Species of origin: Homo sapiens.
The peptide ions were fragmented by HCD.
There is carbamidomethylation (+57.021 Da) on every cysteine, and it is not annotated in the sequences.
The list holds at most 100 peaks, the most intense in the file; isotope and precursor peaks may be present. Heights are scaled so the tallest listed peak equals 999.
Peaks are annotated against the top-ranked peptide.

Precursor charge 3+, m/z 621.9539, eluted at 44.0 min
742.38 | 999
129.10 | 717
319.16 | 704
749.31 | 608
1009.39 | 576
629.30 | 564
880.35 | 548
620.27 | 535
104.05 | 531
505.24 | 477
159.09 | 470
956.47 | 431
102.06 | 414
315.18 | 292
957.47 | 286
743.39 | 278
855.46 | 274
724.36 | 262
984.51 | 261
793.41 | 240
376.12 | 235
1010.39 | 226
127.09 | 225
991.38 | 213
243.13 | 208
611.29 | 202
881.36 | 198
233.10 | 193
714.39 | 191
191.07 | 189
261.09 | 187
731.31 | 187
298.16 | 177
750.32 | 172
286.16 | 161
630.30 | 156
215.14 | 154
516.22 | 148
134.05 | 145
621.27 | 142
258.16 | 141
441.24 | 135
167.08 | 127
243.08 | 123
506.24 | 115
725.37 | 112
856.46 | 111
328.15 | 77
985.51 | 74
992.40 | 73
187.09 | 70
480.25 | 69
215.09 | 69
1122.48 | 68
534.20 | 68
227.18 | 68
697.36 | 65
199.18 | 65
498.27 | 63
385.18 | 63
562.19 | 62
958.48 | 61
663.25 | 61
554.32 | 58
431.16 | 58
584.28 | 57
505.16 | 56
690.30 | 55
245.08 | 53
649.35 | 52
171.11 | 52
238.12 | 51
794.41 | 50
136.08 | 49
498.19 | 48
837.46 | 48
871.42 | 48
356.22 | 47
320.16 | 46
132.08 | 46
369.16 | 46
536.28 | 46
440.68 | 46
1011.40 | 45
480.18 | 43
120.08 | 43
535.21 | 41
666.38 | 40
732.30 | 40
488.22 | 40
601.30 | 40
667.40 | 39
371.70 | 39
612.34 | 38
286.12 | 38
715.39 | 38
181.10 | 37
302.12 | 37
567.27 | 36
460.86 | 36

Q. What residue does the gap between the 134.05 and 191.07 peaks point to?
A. Here the gap is 57.02, a match for glycine (G) with its residue mass of 57.02.

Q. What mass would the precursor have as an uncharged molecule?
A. Neutral mass: 1862.840 Da; formula: (m/z − 1.00728) × 3.

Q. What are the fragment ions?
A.
134.05: y1
191.07: y2
319.16: y3
505.24: y4
620.27: y5
749.31: y6
880.35: y7
440.68: y7²⁺
1009.39: y8
1122.48: y9
286.12: b3
516.22: b5
629.30: b6
742.38: b7
855.46: b8
984.51: b9
488.22: y4-NH3
731.31: y6-H2O
991.38: y8-H2O
369.16: b4-H2O
498.19: b5-H2O
611.29: b6-H2O
724.36: b7-H2O
837.46: b8-H2O
601.30: a6
714.39: a7
199.18: int. LL-CO
215.14: int. EL-CO
227.18: int. LL
233.10: int. EM-CO
243.08: int. EM-H2O
243.13: int. EL
245.08: int. ED
261.09: int. EM
315.18: int. WK
328.15: int. PTE
356.22: int. ELL
376.12: int. MED
431.16: int. EDW
441.24: int. PTEL
505.16: int. EMED
554.32: int. PTELL
562.19: int. MEDW
667.40: int. PTELLI
102.06: imm. E
104.05: imm. M
159.09: imm. W
320.16: y3 isotope
506.24: y4 isotope
621.27: y5 isotope
630.30: b6 isotope
715.39: a7 isotope
725.37: b7-H2O isotope
743.39: b7 isotope
750.32: y6 isotope
856.46: b8 isotope
881.36: y7 isotope
985.51: b9 isotope
1010.39: y8 isotope
1011.40: y8 2nd isotope

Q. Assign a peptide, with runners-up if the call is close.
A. MGPTELLIEMEDWKGD
Confidence: very high, 99%

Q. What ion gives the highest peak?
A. m/z 742.38 is identified as b7, representing the first 7 residues (MGPTELL), charge 1+.